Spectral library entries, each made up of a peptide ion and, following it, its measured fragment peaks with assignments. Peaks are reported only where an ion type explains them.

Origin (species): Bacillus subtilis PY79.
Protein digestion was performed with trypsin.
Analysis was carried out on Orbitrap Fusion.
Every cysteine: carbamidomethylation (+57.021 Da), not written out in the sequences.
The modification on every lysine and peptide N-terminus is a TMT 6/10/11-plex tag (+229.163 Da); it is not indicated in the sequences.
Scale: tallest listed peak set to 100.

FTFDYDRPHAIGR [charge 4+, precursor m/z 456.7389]
110.072 ... 25 = Imm-H
120.081 ... 100 = Imm-F
136.076 ... 47 = Imm-Y
175.119 ... 33 = y1
230.171 ... 74 = cleaved tag
232.141 ... 15 = y2
349.245 ... 24 = a1
377.240 ... 65 = b1
416.263 ... 30 = y4
450.293 ... 21 = a2
460.277 ... 14 = b2-H2O
478.288 ... 78 = b2
553.324 ... 20 = y5
650.376 ... 65 = y6
740.385 ... 30 = b4
806.477 ... 45 = y7
921.505 ... 26 = y8
1084.568 ... 53 = y9
1199.596 ... 46 = y10
Confidence: very high, 99%